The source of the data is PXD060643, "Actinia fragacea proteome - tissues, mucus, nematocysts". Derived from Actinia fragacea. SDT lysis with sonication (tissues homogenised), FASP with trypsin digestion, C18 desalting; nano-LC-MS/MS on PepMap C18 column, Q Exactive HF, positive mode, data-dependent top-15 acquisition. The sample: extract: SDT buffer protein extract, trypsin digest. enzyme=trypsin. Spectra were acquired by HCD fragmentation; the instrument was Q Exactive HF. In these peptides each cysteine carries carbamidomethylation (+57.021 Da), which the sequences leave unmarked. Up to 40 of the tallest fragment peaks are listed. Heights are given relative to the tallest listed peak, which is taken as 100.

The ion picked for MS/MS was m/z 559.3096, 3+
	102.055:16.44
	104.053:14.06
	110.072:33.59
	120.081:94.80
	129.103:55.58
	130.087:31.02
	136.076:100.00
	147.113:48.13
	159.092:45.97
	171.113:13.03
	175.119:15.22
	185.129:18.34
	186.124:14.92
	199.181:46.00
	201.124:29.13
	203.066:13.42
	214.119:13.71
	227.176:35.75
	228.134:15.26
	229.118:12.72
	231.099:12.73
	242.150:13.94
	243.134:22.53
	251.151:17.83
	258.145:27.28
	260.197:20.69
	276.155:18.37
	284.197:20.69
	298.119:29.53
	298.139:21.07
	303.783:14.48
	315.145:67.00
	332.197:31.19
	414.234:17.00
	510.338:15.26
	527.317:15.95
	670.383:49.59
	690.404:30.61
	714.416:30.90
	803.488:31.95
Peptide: KGDILYN(deam)DFVHLIK
Confidence: about even
Could also be: KGDILYNDFVHLIK as its M+1 isotope - less likely
Deamidation and a 13C precursor both add about 1 Da.
Annotated peaks (first sequence): {"Imm-H": 110.072, "Imm-F": 120.081, "y1-H2O": 129.103, "y1-NH3": 130.087, "Imm-Y": 136.076, "y1": 147.113, "b2": 186.124, "y2": 260.197, "b4": 414.234, "y4": 510.338, "b5": 527.317}